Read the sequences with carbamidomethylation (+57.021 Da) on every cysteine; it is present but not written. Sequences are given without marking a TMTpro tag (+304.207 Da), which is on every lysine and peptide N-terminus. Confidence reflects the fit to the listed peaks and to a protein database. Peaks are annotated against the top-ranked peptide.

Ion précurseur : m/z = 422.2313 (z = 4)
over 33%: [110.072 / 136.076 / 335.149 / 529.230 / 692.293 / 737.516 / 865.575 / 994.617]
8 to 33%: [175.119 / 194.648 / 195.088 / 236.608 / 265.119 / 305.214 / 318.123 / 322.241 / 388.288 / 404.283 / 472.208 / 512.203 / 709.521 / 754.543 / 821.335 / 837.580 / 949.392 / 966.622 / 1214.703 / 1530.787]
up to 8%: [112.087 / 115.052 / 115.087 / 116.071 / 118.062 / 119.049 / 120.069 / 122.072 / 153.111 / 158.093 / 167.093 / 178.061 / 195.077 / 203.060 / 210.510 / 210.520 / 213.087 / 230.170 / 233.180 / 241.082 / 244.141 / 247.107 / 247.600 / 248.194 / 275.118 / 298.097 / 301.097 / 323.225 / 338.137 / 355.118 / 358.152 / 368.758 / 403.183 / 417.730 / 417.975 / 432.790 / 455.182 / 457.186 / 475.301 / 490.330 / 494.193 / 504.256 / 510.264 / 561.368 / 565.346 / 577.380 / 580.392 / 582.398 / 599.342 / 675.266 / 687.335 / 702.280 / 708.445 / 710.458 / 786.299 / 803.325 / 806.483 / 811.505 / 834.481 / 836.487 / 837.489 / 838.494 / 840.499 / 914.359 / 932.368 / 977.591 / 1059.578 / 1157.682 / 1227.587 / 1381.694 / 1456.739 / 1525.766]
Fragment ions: b1+ (737.516); y4+ (529.230); Imm-Y (136.076); b2+ (865.575); b3+ (994.617); y5+ (692.293); Imm-H (110.072); y2+ (335.149); y3+ (472.208); tag ion (305.214); a1+ (709.521); a3+ (966.622); y3++ (236.608); y1+ (175.119); y6+ (821.335); y4++ (265.119); y7+ (949.392); a2+ (837.580); y2-NH3+ (318.123); b5+ (1214.703); int GH (195.088); y4-NH3+ (512.203); b4+ (1157.682); y7-NH3+ (932.368); y6-H2O+ (803.325); int GH-CO (167.093); b3-NH3+ (977.591); int HC (298.097); int GHC (355.118); Imm-R-NH3 (112.087); y1-NH3+ (158.093); y3-NH3+ (455.182); precursor-H2O++++ (417.730); y5-NH3+ (675.266); precursor-NH3++++ (417.975); int YGH (358.152); y5-NH3++ (338.137); b5-NH3++ (599.342)
Possible sequences:
1. KQEYGHCR [confident, 99%]
Formula: C60[13C]14H118N18[15N]4O20S
Monoisotopic mass: 1684.8965 Da
Intensity explained: 76%
Cleavages seen: 7 of 7
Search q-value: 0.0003
Residues the ladder does not order: none

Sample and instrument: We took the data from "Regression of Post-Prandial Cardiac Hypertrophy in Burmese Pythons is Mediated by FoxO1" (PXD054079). The sample was taken from Python bivittatus. The digestion used trypsin. The experiment used Q Exactive HF-X as its mass spectrometer. Multiply charged fragments may be listed at their singly charged m/z, since the data were charge-deconvoluted.